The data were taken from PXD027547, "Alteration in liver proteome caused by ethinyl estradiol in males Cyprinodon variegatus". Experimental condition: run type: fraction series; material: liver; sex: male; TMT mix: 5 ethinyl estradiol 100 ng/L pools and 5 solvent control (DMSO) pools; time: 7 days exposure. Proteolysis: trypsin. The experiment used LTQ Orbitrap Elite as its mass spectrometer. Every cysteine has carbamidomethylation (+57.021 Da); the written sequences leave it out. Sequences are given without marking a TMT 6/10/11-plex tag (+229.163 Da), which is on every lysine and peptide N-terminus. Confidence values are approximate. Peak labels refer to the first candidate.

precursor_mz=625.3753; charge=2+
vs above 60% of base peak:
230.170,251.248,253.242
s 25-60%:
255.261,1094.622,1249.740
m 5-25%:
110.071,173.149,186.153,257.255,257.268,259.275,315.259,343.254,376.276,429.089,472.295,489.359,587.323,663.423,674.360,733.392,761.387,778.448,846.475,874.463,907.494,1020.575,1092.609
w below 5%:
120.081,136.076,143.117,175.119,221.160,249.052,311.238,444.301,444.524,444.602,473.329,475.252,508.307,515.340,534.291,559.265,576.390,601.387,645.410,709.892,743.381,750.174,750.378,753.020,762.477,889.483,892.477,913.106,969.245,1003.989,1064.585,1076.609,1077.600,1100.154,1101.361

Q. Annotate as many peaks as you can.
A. 376.276 [y1 +K] | 489.359 [y2 +L] | 576.390 [y3 +S] | 663.423 [y4 +S] | 778.448 [y5 +D] | 907.494 [y6 +E] | 343.254 [b1 +L] | 472.295 [b2 +E] | 587.323 [b3 +D] | 674.360 [b4 +S] | 761.387 [b5 +S] | 874.463 [b6 +L] | 645.410 [y4-H2O] | 889.483 [y6-H2O] | 743.381 [b5-H2O] | 315.259 [a1] | 444.301 [a2] | 733.392 [a5] | 846.475 [a6] | 1249.740 [parent] | 230.170 [intact tag]

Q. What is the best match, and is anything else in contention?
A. LEDSSLK
P(correct): 99%
Runners-up: none close

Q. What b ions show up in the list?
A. b1, b2, b3, b4, b5 and b6.